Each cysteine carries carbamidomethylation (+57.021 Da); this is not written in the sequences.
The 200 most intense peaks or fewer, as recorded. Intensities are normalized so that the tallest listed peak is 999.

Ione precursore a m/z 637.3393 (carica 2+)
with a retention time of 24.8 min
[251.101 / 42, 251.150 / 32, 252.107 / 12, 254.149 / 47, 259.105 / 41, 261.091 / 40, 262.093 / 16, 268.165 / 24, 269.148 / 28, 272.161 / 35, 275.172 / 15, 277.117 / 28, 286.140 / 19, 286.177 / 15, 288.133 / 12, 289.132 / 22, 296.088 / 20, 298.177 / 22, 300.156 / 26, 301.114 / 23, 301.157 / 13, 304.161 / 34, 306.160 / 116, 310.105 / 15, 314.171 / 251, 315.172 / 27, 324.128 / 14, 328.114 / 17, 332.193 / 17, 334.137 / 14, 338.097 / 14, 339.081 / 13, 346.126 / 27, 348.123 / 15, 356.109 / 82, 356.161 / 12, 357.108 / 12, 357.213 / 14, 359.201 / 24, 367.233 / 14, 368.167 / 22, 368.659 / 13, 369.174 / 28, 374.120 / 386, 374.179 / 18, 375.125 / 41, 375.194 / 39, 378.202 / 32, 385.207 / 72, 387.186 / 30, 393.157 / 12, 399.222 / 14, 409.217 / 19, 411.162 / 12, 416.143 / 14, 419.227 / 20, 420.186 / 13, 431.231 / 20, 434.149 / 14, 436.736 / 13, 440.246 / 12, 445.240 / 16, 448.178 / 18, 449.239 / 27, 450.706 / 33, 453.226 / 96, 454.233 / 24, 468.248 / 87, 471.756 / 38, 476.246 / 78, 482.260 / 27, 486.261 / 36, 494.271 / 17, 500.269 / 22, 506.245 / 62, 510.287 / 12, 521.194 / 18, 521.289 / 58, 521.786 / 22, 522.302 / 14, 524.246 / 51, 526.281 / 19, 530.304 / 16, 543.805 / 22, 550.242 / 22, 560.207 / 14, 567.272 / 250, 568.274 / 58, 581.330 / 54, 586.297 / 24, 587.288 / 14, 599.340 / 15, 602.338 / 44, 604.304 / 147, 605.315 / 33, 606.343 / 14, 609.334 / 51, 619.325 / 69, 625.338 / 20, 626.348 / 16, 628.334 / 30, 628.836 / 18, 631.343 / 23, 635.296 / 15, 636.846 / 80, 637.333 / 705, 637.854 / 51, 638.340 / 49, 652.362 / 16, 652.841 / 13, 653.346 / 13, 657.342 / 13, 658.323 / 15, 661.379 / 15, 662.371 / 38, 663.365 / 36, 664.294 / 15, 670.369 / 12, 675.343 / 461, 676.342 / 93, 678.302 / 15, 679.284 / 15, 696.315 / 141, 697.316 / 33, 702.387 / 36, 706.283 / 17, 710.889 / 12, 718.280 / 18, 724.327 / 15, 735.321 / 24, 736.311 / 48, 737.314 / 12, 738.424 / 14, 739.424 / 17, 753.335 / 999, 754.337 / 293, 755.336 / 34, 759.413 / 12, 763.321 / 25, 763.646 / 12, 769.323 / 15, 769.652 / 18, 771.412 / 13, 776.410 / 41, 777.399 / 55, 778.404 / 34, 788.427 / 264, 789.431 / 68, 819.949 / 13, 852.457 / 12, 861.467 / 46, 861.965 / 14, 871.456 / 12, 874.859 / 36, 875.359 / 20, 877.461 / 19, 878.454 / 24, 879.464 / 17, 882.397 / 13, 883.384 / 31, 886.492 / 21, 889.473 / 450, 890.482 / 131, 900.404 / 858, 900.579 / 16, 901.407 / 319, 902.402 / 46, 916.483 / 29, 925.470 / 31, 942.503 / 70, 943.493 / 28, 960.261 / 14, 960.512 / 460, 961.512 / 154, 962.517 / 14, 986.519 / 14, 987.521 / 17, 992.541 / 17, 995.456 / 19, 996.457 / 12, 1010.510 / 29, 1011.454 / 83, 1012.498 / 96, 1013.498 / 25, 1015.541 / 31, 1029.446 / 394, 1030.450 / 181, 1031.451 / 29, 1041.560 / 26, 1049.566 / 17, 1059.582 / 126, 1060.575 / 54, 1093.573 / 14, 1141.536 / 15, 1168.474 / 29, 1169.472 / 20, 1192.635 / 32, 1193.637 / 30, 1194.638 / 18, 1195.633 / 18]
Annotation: 254.149 internal VAT-H2O | 272.161 internal VAT | 286.177 a3+ | 304.161 y2+ | 314.171 b3+ | 315.172 b3+ iso1 | 357.213 a4+ | 375.194 y3+ | 385.207 b4+ | 445.240 y8++ | 468.248 b5-H2O+ | 471.756 y9-H2O++ | 476.246 y4+ | 486.261 b5+ | 521.289 y10-H2O++ | 521.786 y10-H2O++ iso1 | 581.330 b6-H2O+ | 586.297 y5-H2O+ | 599.340 b6+ | 604.304 y5+ | 628.334 parent-H2O++ | 628.836 parent-H2O++ iso1 | 652.362 b7-H2O+ | 675.343 y6+ | 676.342 y6+ iso1 | 788.427 y7+ | 789.431 y7+ iso1 | 871.456 y8-H2O+ | 889.473 y8+ | 890.482 y8+ iso1 | 942.503 y9-H2O+ | 960.512 y9+ | 961.512 y9+ iso1 | 962.517 y9+ iso2 | 1041.560 y10-H2O+ | 1059.582 y10+
Best match: DVVATLAQTAER
Confidence: secure, 99%
PTMs: none
Chemical formula: C53H92N16O20
Monoisotopic mass: 1272.6674 Da
Error: -2.6 ppm
Explained intensity: 29%
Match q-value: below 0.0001
Protein match: Universal stress family protein (MXAN_7164, Q1CWE6)
Residues: 388-399
Residues whose order the peaks leave open: D1-V2, E11-R12
Further peaks fit a co-eluting peptide: DEEFGENFMR, 2+, precursor 637.26. Ions: 306.160 y2+ | 374.120 b3+ | 453.226 y3+ | 567.272 y4+ | 696.315 y5+ | 753.335 y6+ | 900.404 y7+ | 1029.446 y8+

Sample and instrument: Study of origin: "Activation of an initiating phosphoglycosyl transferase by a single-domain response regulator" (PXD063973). The sample was sourced from Myxococcus xanthus DK 1622. Conditions of this sample: strain: DK1622 background; material: cells. The peptides come from proteins digested with trypsin. Data were collected with HCD fragmentation on Orbitrap Exploris 480.